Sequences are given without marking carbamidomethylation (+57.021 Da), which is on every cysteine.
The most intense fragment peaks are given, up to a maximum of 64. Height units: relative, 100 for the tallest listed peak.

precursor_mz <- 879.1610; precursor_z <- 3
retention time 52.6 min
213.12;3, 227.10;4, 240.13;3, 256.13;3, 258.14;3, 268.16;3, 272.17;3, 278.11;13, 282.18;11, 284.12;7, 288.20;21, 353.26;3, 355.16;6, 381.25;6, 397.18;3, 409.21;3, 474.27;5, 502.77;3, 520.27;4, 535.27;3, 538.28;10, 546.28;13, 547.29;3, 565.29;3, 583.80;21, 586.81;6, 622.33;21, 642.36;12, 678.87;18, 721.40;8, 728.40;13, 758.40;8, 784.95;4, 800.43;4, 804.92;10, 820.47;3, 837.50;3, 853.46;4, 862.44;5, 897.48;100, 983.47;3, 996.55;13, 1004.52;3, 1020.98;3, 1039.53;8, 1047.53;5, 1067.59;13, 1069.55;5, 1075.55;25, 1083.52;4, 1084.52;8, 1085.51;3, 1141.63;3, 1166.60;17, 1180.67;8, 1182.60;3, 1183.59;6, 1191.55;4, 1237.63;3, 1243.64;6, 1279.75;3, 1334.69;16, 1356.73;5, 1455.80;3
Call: RPEPVAAPEGAPALVLAVPGTPAPTTR
Certainty: near certain
Modified residues: none | Theoretical neutral mass: 2634.4493 Da | Precursor error: +4.5 ppm | Share of listed intensity explained: 60% | Order not fixed by the main ion series: R1-A7, P8-G10, G20-T21, P22-A23, P24-R27
Marked peaks:
  227.10 PE internal
  240.13 AAP internal
  256.13 PGT internal
  268.16 PVA internal
  282.18 PAL internal
  284.12 PEG internal
  355.16 APEG internal
  381.25 PALV internal
  474.27 y4+
  502.77 b10++
  538.28 b11++
  586.81 b12++
  622.33 b13++
  642.36 y6+
  678.87 b14++
  721.40 b7+
  728.40 b15++
  784.95 b16++
  800.43 y8+
  820.47 b17++
  897.48 y9+
  996.55 y10+
  1004.52 b10+
  1067.59 y11+
  1075.55 b11+
  1180.67 y12+
  1243.64 b13+
  1279.75 y13+
  1356.73 b14+
  1455.80 b15+

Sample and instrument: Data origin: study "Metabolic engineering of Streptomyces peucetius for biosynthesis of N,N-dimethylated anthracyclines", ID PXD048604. This sample is of Streptomyces peucetius subsp. caesius origin. Proteins were subjected to digestion with trypsin. The instrument was Q Exactive HF, and the fragmentation method was HCD.